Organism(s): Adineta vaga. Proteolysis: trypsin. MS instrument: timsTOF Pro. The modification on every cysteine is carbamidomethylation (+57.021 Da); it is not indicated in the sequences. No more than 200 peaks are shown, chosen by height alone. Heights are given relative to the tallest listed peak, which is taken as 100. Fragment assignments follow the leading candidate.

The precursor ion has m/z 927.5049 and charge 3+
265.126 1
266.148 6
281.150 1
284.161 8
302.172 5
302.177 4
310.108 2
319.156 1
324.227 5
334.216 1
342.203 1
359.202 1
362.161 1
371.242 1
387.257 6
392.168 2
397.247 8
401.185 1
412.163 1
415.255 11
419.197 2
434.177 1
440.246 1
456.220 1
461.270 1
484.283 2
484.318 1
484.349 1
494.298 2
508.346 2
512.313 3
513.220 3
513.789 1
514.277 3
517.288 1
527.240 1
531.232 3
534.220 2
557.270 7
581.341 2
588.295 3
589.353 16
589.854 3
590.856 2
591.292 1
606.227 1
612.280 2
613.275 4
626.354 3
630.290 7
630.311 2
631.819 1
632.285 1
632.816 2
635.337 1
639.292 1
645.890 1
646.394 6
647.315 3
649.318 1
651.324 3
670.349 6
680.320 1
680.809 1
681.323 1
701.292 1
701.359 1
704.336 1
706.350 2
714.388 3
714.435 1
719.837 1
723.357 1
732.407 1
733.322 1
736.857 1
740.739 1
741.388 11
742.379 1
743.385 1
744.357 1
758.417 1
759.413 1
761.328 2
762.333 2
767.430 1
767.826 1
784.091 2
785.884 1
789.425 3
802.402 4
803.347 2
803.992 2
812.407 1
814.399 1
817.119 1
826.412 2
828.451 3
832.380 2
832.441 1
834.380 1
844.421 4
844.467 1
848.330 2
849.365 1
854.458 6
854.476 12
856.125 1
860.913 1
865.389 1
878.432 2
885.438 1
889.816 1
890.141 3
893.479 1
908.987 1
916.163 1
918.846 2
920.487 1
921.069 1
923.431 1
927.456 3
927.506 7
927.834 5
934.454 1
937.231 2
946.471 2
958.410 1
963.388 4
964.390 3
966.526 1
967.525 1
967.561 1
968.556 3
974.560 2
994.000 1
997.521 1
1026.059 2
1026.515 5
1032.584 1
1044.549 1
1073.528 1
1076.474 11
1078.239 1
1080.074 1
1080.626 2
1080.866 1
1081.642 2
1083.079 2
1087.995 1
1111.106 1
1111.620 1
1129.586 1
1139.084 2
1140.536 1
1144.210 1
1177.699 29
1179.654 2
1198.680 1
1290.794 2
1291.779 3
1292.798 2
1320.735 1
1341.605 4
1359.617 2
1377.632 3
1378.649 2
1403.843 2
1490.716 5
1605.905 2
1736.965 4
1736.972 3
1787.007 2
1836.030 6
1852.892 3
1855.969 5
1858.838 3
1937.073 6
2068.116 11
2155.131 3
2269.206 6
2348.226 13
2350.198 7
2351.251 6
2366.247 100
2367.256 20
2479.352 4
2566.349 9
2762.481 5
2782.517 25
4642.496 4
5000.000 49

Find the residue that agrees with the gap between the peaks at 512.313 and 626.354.
Peak-to-peak difference 114.041; matches asparagine (N), residue mass 114.043.

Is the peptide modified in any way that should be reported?
No, there is none to report.

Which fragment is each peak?
319.156 y3+, 456.220 y4+, 557.270 y5+, 670.349 y6+, 741.388 y7+, 854.476 y8+, 967.561 y9+, 484.283 y9++, 1080.626 y10+, 1177.699 y11+, 589.353 y11++, 1290.794 y12+, 645.890 y12++, 1403.843 y13+, 1605.905 y15+, 1736.965 y16+, 1836.030 y17+, 1937.073 y18+, 2068.116 y19+, 2155.131 y20+, 2269.206 y21+, 2366.247 y22+, 2479.352 y23+, 2566.349 y24+, 856.125 y24+++, 302.172 b3+, 415.255 b4+, 512.313 b5+, 626.354 b6+, 844.421 b8+, 1044.549 b10+, 1377.632 b13+, 1490.716 b14+, 1026.059 y19-NH3++, 2348.226 y22-H2O+, 284.161 b3-H2O+, 397.247 b4-H2O+, 494.298 b5-H2O+, 826.412 b8-H2O+, 1026.515 b10-H2O+, 1359.617 b13-H2O+, 927.506 prec+++, 324.227 internal-ILP, 342.203 internal-DIL, 419.197 internal-SMTV, 508.346 internal-PILLA, 630.290 internal-PNSMTV, 589.854 y11++ M+1, 927.834 prec+++ M+1, 2367.256 y22+ M+1

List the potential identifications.
ITSLPNSMTVMSDILPILLALTHDGK (almost certain, 99%)